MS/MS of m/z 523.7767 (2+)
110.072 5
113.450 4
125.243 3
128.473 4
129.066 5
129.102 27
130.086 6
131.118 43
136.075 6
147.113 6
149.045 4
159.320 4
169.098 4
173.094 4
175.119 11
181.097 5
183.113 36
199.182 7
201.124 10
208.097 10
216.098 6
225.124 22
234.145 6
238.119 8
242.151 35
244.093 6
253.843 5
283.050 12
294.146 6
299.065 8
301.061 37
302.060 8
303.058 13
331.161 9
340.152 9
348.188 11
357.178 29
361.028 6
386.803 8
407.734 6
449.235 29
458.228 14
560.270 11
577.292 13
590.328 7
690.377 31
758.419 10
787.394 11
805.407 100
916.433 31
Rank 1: LQDLQTNSK (0.99)
PTMs: none | Elemental formula: C43H75N13O17 | Precursor error: -1.5 ppm | Explained intensity: 58% | Bond coverage: 7 of 8 | From protein: TAF6-like RNA polymerase II p300/CBP-associated factor-associated factor 65 kDa subunit 6L (TAF6L, Q9Y6J9) | Residues: 180-188 | Neutral mass: 1045.539 Da | Order not fixed by the main ion series: L1-Q2
Labelled peaks:
- 805.41: y7
- 242.15: b2
- 916.43: y8-NH3
- 690.38: y6
- 357.18: b3
- 449.24: y4
- 129.10: y1-H2O
- 225.12: y4^2
- 458.23: y8-H2O^2
- 577.29: y5
- 560.27: y5-NH3
- 348.19: y3
- 787.39: y7-H2O
- 340.15: b3-NH3
- 331.16: y3-NH3
- 147.11: y1
- 216.10: internal TN
- 130.09: y1-NH3
- 234.15: y2
- 244.09: internal QD

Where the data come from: The sample is from Homo sapiens. Fragmentation was done with HCD.